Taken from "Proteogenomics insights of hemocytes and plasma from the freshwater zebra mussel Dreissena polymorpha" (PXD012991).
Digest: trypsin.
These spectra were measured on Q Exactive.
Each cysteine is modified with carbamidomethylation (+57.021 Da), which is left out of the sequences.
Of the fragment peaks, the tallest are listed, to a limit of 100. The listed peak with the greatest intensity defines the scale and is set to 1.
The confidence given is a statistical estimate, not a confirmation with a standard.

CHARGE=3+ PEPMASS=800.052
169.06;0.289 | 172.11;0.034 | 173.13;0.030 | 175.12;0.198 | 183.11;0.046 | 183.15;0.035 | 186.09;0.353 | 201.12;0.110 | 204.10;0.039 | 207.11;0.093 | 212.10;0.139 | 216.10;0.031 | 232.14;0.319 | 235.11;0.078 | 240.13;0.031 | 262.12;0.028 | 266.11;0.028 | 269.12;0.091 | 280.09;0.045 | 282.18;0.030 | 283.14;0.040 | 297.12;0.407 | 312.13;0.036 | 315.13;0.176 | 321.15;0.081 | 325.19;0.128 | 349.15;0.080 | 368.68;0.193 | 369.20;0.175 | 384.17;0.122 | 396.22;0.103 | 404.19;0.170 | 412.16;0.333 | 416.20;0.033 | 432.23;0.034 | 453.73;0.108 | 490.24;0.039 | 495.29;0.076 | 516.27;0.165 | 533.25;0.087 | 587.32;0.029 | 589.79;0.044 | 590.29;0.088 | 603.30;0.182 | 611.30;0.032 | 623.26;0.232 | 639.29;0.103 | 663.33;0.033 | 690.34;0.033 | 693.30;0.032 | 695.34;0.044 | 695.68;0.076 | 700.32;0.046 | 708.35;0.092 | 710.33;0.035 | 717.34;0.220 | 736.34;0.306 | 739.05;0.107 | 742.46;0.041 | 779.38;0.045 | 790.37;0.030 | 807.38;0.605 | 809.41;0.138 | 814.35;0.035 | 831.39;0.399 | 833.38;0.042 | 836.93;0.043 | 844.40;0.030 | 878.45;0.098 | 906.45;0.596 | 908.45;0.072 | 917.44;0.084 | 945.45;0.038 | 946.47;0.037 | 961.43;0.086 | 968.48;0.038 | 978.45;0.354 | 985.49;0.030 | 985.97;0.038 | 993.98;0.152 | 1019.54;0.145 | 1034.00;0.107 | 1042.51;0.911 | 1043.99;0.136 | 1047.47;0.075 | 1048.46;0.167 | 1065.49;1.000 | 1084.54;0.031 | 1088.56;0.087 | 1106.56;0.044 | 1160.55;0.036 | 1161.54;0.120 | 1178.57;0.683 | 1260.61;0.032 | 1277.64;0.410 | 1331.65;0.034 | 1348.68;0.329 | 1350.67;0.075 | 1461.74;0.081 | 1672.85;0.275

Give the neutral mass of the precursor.
By the relation M = (m/z − 1.00728) × 3, M is 2397.134 Da.

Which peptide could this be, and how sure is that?
EGQPPGCPNLAVLSFNNSFHGR [99%]

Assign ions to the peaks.
169.06 is b2-H2O | 173.13 is internal LS-CO | 175.12 is y1 | 183.11 is internal LS-H2O | 186.09 is internal GQ | 201.12 is internal LS | 207.11 is internal SF-CO | 212.10 is internal PN | 232.14 is y2 | 235.11 is internal SF | 262.12 is internal FN | 283.14 is internal GQP | 297.12 is b3-H2O | 315.13 is b3 | 325.19 is internal PNL | 349.15 is internal SFN | 369.20 is y3 | 396.22 is internal PNLA | 412.16 is internal PPGC | 416.20 is y7++ | 495.29 is internal PNLAV | 516.27 is y4 | 533.25 is y9++ | 589.79 is y10++ | 603.30 is y5 | 623.26 is internal PPGCPN | 639.29 is internal PGCPNL | 695.34 is y19+++ | 695.68 is y19+++ iso1 | 700.32 is y6-NH3 | 717.34 is y6 | 814.35 is y7-NH3 | 831.39 is y7 | 836.93 is y15++ | 945.45 is y17++ | 961.43 is y8-NH3 | 978.45 is y8 | 993.98 is y18++ | 1034.00 is y19-NH3++ | 1042.51 is y19++ | 1047.47 is y9-H2O | 1048.46 is y9-NH3 | 1065.49 is y9 | 1160.55 is y10-H2O | 1161.54 is y10-NH3 | 1178.57 is y10 | 1260.61 is y11-NH3 | 1277.64 is y11 | 1331.65 is y12-NH3 | 1348.68 is y12 | 1672.85 is y15